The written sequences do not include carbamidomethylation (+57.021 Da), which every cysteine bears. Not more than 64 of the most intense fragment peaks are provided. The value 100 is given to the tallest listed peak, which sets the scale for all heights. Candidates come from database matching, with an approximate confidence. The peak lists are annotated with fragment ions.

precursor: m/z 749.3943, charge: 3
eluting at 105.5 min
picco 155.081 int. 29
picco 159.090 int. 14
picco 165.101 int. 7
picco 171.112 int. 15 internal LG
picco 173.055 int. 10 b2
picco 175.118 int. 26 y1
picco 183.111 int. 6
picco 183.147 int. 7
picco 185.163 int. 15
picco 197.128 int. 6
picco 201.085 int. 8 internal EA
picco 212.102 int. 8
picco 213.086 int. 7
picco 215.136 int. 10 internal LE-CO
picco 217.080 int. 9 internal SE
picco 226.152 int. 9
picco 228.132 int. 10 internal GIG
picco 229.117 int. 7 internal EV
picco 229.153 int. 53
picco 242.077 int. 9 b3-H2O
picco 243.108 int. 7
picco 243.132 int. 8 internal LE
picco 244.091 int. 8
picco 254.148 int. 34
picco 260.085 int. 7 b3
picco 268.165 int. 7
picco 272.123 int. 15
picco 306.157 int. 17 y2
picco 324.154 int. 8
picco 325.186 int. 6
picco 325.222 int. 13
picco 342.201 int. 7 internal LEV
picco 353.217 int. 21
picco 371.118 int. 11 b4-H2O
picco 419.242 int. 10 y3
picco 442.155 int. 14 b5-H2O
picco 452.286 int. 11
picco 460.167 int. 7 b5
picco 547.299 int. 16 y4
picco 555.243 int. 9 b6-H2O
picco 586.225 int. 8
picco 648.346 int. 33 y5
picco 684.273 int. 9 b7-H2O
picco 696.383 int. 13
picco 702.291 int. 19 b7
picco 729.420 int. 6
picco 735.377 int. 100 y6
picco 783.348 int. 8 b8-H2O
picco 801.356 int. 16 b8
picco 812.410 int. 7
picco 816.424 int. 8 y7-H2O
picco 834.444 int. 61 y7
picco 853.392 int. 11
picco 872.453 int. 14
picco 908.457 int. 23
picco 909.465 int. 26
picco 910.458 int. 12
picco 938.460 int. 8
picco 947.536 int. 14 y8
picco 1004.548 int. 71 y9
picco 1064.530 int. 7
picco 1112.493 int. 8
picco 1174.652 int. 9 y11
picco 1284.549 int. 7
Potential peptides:
1) DGSEALEVLGTGIGLVSTQIMR [99%]
PTMs: none | Precursor mass error: -0.6 ppm | Matched intensity: 56% | Organism: Nitrospira moscoviensis | Observed mass: 2245.161 Da

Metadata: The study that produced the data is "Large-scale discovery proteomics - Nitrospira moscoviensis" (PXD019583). Sample organism: Nitrospira moscoviensis. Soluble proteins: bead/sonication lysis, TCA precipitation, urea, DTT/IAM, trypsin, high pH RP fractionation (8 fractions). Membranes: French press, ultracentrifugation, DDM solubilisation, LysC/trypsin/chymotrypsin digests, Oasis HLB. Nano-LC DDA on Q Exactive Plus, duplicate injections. Sample conditions: run type: fraction series; strain: M-1; genome: NZ_CP011801.1; material: cells; medium: NOB mineral salts medium with nitrite; setting: membrane bioreactor, steady state; extract: soluble protein fraction, high pH reversed-phase fractionated; fraction: high pH fraction 6. The digestion used trypsin.